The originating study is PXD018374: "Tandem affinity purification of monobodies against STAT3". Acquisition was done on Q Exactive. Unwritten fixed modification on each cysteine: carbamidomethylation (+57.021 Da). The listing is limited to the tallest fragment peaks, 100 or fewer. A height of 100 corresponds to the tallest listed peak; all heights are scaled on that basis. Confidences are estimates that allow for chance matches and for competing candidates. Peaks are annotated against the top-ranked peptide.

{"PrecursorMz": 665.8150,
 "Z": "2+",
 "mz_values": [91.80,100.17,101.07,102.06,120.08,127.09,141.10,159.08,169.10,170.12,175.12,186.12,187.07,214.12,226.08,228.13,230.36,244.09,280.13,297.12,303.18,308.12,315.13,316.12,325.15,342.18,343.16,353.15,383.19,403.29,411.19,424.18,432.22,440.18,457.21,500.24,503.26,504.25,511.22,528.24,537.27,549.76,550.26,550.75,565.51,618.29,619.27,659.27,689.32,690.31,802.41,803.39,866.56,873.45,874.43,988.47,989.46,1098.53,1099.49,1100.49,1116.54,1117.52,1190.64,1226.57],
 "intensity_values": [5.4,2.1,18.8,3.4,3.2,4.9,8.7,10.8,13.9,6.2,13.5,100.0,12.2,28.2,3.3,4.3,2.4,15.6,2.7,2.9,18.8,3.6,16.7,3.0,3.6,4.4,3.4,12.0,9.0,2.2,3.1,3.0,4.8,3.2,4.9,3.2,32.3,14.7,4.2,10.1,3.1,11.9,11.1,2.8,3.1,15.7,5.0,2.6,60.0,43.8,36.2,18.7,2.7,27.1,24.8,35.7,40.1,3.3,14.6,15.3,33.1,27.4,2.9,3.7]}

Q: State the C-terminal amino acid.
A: Arginine (R).

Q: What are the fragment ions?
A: imm Q (101.07); imm E (102.06); y1 (175.12); y2 (303.18); internal DAE (316.12); internal VQD (343.16); b4-H2O (424.18); y3 (432.22); y4 (503.26); b5-H2O (511.22); y5 (618.29); y6 (689.32); y7 (802.41)

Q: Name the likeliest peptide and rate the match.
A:
* (ac)-GVQDSIADAEQR	confident

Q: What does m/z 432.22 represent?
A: The m/z 432.22 peak is y3, meaning the last 3 residues (EQR), charge 1+.

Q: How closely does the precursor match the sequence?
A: Calculation gives m/z 665.8153, hence an error of -0.5 ppm.

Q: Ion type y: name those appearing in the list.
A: y1, y2, y3, y4, y5, y6 and y7.